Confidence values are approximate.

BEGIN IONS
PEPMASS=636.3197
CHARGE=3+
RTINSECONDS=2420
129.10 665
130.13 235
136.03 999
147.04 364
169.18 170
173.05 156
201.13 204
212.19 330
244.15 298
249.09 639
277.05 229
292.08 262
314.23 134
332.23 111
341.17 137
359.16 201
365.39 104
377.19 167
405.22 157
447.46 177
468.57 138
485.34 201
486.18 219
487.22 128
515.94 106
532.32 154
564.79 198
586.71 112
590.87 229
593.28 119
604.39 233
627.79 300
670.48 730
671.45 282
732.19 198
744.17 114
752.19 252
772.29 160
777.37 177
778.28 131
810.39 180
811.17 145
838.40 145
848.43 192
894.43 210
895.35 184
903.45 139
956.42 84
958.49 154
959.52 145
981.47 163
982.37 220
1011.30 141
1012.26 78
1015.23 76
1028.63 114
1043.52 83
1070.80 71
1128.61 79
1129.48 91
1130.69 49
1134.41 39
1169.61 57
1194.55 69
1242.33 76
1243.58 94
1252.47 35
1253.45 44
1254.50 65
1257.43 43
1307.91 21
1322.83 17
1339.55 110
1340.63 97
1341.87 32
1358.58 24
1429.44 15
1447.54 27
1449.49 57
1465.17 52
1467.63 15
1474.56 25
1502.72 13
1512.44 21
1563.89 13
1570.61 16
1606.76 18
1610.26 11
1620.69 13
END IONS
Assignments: 129.10 (y1-H2O), 136.03 (immonium Y), 147.04 (y1), 244.15 (y2-NH3), 249.09 (a2), 277.05 (b2), 332.23 (y3), 377.19 (a3 or y11^3+), 405.22 (b3), 447.46 (y13^3+ or y9^2+), 564.79 (y11^2+), 670.48 (y13^2+), 732.19 (b13^2+), 752.19 (y14^2+), 894.43 (y9), 981.47 (y10), 1128.61 (y11), 1242.33 (y12), 1339.55 (y13), 1340.63 (y13 iso1), 1502.72 (y14)
Possible sequences:
- LYQYPNFSGPHSALANK (confidence 0.99)
Modified residues: none
Calculated mass: 1905.9373 Da
Explained intensity: 43%
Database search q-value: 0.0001
Protein match: Eukaryotic translation initiation factor 2A (eif2a.L, A0A1L8GAF3)
Location: 200-216
Taxon: Xenopus laevis
Order not fixed by the main ion series: L1-Y2, G9-A13, A15-N16

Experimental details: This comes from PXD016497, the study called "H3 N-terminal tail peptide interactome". Organism of origin: Xenopus laevis. The study asks why the histone variant H3.3, and in particular its serine 31, is required for Xenopus gastrulation. Biotinylated H3.3 N-terminal tail peptides (wild type, S31A, phospho-mimic S31D) were used as baits in pull-downs from interphase or mitotic Xenopus egg extracts to identify proteins attracted or repelled by the S31 change. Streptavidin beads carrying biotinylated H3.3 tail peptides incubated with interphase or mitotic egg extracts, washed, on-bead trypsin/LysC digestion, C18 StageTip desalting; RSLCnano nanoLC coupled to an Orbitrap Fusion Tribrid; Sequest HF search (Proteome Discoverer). Recorded for this sample: material: egg extract; extract: biotinylated H3.3 N-terminal tail peptide pull-down, streptavidin beads. The protein sample was treated with trypsin for digestion. Spectra were acquired by HCD fragmentation. The fragment scans are low resolution (about ±0.5 m/z).